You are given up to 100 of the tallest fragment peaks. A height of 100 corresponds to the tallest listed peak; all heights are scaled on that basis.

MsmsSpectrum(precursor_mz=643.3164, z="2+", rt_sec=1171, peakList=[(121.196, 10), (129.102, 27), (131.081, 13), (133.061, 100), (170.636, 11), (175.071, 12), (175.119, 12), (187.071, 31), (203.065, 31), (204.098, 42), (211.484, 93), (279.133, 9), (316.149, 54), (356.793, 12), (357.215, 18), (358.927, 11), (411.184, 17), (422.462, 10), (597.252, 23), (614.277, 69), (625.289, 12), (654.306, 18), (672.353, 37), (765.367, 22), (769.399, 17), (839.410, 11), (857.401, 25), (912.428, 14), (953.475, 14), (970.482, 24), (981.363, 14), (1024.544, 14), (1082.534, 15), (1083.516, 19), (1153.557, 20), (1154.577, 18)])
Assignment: SDILKDPPSEAN, near certain
Chemical formula: C54H88N14O22
Calculated monoisotopic mass: 1284.6198 Da
Intensity explained: 60%
Cleavages seen: 7 of 11
Taxon: Homo sapiens
Neutral mass: 1284.618 Da
Cleavage: one end was not made by the enzyme
Assigned peaks:
ion	m/z
y1+	133.061
a2+	175.071
y2-NH3+	187.071
b2+	203.065
y2+	204.098
b3+	316.149
int LKD	357.215
int PPSE	411.184
y6-NH3+	597.252
y6+	614.277
b6+	672.353
b7+	769.399
y8+	857.401
y9+	970.482
b10+	1082.534
b11+	1153.557

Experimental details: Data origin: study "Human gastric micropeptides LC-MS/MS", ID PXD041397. The biological source of the sample is Homo sapiens. Digest: trypsin. The measurements were made on Orbitrap Fusion Lumos.